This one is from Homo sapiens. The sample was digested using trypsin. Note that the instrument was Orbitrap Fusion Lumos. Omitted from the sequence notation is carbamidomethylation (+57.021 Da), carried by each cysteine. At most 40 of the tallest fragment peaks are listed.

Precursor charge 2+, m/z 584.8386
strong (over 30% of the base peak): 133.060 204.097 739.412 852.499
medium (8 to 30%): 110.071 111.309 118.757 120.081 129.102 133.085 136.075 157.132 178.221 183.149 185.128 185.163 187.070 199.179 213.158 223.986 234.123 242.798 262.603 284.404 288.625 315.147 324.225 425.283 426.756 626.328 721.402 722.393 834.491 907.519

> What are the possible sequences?
  QWTPLIILAN: confident

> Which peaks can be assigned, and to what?
b6 739.412, y1 133.060, y2 204.097, b7 852.499, b6-NH3 722.393, b7-H2O 834.491, b6-H2O 721.402, y2-NH3 187.070, internal PLI 324.225, b2 315.147, b5 626.328, internal LA 185.128, internal LA-CO 157.132

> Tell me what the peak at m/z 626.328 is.
The ion b5 gives the peak at m/z 626.328; it corresponds to the first 5 residues (QWTPL), charge 1+.

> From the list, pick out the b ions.
b2, b5, b6 and b7.

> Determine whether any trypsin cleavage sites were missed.
Zero missed sites.